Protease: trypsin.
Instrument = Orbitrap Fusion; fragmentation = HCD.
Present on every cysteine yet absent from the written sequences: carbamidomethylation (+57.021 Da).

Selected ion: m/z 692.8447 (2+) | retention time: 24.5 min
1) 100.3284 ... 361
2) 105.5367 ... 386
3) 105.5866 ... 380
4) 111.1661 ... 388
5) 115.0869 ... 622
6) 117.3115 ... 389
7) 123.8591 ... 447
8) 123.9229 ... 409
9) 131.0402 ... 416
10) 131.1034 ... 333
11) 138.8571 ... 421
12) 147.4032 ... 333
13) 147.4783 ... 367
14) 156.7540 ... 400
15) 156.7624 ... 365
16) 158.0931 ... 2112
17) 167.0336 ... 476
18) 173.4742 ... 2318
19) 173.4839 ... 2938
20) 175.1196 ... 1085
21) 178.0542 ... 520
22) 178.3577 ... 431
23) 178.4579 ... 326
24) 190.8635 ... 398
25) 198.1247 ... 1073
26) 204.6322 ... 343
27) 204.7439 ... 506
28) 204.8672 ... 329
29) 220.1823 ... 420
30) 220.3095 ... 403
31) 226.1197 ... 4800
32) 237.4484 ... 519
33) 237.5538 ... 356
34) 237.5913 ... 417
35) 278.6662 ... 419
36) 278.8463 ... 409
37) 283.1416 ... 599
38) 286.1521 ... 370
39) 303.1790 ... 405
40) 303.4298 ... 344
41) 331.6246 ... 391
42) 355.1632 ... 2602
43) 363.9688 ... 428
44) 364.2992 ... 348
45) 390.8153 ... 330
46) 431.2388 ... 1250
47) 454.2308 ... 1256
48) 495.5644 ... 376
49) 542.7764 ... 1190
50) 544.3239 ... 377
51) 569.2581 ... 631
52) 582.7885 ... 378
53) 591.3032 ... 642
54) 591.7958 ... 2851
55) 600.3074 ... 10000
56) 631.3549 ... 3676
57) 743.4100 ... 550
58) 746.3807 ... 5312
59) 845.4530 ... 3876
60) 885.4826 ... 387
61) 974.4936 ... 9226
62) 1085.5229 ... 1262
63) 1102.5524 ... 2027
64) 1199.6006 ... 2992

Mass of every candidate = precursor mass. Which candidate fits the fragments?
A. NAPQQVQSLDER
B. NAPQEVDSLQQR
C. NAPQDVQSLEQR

Answer: B

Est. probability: 99%
Fragment assignments:
- a2, 158.09
- y1, 175.12
- internal PQ-CO, 198.12
- internal PQ, 226.12
- b3, 283.14
- y2-NH3, 286.15
- y2, 303.18
- internal PQE, 355.16
- y3, 431.24
- internal PQEV, 454.23
- y9-H2O++, 542.78
- y4, 544.32
- internal PQEVD, 569.26
- y10-H2O++, 591.30
- y10-NH3++, 591.80
- y10++, 600.31
- y5, 631.35
- y6, 746.38
- y7, 845.45
- y8, 974.49
- y9-NH3, 1085.52
- y9, 1102.55
- y10, 1199.60